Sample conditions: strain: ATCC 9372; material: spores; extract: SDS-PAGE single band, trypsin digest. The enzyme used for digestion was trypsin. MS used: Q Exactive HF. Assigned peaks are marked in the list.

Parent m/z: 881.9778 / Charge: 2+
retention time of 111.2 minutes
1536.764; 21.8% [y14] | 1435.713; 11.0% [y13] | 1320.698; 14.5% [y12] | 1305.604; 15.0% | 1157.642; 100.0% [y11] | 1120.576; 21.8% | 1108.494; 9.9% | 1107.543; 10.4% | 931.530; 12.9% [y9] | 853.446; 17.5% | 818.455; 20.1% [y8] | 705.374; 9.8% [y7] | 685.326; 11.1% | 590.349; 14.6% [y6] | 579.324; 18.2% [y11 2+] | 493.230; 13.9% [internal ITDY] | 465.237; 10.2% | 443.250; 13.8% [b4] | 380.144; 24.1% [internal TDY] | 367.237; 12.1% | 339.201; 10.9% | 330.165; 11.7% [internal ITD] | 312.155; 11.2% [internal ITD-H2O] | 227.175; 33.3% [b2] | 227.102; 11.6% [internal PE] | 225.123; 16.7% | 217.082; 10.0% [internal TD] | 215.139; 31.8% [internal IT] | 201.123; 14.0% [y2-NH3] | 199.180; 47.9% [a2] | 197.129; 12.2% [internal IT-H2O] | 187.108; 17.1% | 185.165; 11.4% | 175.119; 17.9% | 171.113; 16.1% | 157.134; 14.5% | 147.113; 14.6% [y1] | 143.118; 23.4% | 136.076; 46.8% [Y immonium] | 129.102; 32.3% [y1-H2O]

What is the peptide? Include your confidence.
LITDYPEILDTASIAK, 99%

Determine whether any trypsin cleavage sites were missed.
There are none.

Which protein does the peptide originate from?
serine-type D-Ala-D-Ala carboxypeptidase (BATR1942_18660, A0ABM5M3G3), residues 207 to 222.

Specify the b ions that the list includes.
b2 and b4.